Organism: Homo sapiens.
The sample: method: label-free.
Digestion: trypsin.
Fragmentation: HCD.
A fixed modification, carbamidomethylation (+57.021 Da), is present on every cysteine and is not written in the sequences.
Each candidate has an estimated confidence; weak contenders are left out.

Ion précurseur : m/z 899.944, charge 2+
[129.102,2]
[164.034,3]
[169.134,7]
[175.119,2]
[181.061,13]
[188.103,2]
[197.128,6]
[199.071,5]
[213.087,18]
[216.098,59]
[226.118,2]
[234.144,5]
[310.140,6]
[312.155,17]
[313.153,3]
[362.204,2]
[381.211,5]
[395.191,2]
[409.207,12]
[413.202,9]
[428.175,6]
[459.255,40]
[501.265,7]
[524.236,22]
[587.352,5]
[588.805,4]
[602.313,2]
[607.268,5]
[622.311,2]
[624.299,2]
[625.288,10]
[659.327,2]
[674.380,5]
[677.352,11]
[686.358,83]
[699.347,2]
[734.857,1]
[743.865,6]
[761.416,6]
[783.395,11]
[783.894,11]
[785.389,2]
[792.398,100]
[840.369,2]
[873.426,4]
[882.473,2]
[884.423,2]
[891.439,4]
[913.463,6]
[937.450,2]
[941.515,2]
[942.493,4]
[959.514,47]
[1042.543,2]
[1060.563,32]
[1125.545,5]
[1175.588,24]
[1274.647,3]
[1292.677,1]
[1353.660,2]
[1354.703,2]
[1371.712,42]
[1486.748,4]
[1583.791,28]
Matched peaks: y2 at 234.144, y3 at 362.204, y4 at 459.255, y5 at 587.352, y6 at 674.380, y7 at 761.416, y9 at 959.514, y10 at 1060.563, y11 at 1175.588, y12 at 1274.647, y13 at 1371.712, y13^2 at 686.358, y14 at 1486.748, y14^2 at 743.865, y15 at 1583.791, y15^2 at 792.398, b2 at 216.098, b3 at 313.153, b4 at 428.175, b6 at 624.299, b8 at 840.369, y1-H2O at 129.102, y9-H2O at 941.515, y9-NH3 at 942.493, y10-H2O at 1042.543, y13-H2O^2 at 677.352, y14-H2O^2 at 734.857, y15-H2O^2 at 783.395, y15-NH3^2 at 783.894, b2-NH3 at 199.071, b6-NH3 at 607.268, a2 at 188.103, p-NH3^2 at 891.439, internal PV-CO at 169.134, internal PV at 197.128, internal PD at 213.087, internal QP at 226.118, internal PDP at 310.140, internal DPV at 312.155, internal PDPV at 409.207, internal PVDT at 413.202, internal PTSSK at 501.265, internal PDPVD at 524.236
Best candidate: SQPDPVDTPTSSKPQSK (confidence 99%)
Mods: none
Monoisotopic mass: 1797.8745 Da
Share of listed intensity explained: 90%
Bonds covered: 13 of 16